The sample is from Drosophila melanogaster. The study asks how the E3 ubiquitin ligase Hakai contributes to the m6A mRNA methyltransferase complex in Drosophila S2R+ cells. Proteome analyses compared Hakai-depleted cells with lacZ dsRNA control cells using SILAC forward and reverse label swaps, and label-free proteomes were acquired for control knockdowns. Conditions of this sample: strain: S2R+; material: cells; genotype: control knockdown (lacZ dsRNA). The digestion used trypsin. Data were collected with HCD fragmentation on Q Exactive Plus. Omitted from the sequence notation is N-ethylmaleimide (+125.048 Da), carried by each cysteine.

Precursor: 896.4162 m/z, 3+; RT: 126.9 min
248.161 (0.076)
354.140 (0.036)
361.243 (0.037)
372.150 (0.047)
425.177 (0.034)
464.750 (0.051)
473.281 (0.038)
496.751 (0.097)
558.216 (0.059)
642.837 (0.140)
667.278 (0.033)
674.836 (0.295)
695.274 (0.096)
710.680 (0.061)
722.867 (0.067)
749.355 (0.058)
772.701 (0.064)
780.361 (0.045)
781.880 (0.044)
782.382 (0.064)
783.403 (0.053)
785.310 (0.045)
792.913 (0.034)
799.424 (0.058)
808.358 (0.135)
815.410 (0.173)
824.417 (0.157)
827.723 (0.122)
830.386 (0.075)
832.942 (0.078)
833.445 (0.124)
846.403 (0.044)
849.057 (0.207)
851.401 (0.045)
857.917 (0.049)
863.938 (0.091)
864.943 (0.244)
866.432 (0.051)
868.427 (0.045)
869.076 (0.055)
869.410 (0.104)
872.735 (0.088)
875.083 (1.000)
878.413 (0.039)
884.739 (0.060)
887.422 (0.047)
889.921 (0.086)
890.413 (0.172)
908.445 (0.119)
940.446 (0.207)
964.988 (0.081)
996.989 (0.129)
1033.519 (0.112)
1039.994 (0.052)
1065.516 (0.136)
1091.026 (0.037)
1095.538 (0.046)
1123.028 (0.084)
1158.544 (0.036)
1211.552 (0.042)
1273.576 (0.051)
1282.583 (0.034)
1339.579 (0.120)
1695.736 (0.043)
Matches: {"AAGGDADHLTSEVDGLADRM[+15.9949]SELQGR": "90%"}
PTMs: oxidation on M20
Intensity explained: 63%
Bond coverage: 13 of 25
Taxon: Drosophila melanogaster
Neutral mass: 2686.227 Da
Order not fixed by the main ion series: G3-D5, V13-D14, G15-D18, R19-E22, L23-R26
Labelled peaks:
mz,ion
473.281,y4
496.751,y8^2
674.836,y12^2
781.880,y14^2
846.403,y15^2
889.921,y16^2
940.446,y17^2
996.989,y18^2
1065.516,y19^2
1123.028,y20^2
1158.544,y21^2
849.057,y24^3
872.735,y25^3
372.150,b5
558.216,b7
695.274,b8
808.358,b9
1339.579,b14
1695.736,b18
464.750,y8-CH4SO^2
642.837,y12-CH4SO^2
857.917,y16-CH4SO^2
908.445,y17-CH4SO^2
964.988,y18-CH4SO^2
1033.519,y19-CH4SO^2
1091.026,y20-CH4SO^2
354.140,b5-H2O
425.177,b6-H2O
667.278,a8
780.361,a9
875.083,precursor-CH4SO^3
890.413,precursor-H2O^3
782.382,y14^2+i